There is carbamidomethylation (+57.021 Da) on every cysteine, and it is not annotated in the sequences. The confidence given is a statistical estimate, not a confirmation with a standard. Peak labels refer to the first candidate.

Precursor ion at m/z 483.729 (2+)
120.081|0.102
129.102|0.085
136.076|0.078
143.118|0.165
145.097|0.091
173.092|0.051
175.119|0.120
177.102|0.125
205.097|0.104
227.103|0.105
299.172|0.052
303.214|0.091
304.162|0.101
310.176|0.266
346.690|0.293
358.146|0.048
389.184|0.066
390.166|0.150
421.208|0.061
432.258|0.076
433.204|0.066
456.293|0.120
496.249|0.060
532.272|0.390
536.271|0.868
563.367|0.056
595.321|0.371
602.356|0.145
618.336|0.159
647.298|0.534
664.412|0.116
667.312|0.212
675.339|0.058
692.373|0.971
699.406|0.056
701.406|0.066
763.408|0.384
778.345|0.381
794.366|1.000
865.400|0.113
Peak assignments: 794.366 y6 | 647.298 y5 | 532.272 y4 | 175.119 y1 | 865.400 y7 | 120.081 imm. F | 304.162 y2 | 145.097 a2 | 433.204 y3 | 173.092 b2
Interpretation: TAFDVEER, probability 99%
Elemental formula: C41H63N11O16
Matched intensity: 31%
Bond coverage: 7 of 7
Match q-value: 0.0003
Protein: mitochondrial processing peptidase (PPAR00522_LOCUS13793, A0A7S0V6E6)
Protein positions: 393-400
Precursor neutral mass: 965.443 Da

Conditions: Source organism: Polytomella sp. SAG 198.80. Recorded for this sample: strain: SAG 198.80; material: cells; medium: HAP medium with acetate (1 gC/L); time: exponential growth phase. Protease used: trypsin. MS instrument: Q Exactive HF.